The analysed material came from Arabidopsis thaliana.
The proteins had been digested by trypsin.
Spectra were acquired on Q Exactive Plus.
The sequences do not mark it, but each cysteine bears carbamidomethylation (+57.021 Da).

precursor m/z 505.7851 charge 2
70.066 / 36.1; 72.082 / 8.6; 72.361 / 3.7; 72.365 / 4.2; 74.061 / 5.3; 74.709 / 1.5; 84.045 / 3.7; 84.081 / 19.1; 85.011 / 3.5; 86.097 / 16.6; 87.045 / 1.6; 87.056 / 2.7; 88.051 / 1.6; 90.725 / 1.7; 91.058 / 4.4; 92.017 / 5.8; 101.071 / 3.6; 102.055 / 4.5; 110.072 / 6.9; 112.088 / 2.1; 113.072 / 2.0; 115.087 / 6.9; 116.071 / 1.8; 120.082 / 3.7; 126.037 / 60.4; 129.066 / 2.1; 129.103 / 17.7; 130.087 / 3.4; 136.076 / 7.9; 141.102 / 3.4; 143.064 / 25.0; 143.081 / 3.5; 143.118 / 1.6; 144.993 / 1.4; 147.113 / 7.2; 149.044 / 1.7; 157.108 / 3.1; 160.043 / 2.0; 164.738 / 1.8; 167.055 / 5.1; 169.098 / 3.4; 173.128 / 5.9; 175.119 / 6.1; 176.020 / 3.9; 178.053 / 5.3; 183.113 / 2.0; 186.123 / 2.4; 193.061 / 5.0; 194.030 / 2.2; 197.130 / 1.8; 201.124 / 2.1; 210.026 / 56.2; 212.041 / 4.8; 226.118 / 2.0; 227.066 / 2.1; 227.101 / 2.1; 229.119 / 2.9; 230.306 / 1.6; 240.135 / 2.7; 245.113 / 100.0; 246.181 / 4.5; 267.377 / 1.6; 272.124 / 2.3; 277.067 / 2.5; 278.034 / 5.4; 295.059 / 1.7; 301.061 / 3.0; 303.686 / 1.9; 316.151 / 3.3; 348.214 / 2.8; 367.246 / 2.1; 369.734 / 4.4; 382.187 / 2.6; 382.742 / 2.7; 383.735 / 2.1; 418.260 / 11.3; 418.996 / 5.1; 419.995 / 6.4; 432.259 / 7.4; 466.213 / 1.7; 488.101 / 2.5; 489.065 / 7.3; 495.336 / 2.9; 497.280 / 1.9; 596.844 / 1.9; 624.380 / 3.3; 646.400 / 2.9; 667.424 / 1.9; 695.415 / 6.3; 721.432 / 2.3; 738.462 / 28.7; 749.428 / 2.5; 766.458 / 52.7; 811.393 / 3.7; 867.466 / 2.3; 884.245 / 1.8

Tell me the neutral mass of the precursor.
First m/z − 1.00728, then × 2: 1009.556 Da.

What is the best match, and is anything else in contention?
RPLKEAAPE (high, 95%)

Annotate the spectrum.
y2 (245.113), y3 (316.151), b3 (367.246), b4 (495.336), b5 (624.380), b6 (695.415), b6^2 (348.214), b7 (766.458), b7^2 (383.735), b8^2 (432.259), y2-H2O (227.101), b5-H2O^2 (303.686), b7-NH3 (749.428), a6 (667.424), a7 (738.462), precursor-NH3^2 (497.280), AAP internal (240.135), EAA internal (272.124), immonium P (70.066), immonium E-H2O (84.045), immonium K-NH3 (84.081), immonium L/I (86.097), immonium E (102.055), immonium R-NH3 (112.088)

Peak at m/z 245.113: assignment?
The ion y2 gives the peak at m/z 245.113; it corresponds to the last 2 residues (PE), charge 1+.

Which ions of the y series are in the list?
y2 and y3.

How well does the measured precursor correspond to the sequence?
The m/z calculates to 505.7851, so the error is 0.0 ppm.

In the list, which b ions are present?
b3, b4, b5, b6, b7 and b8.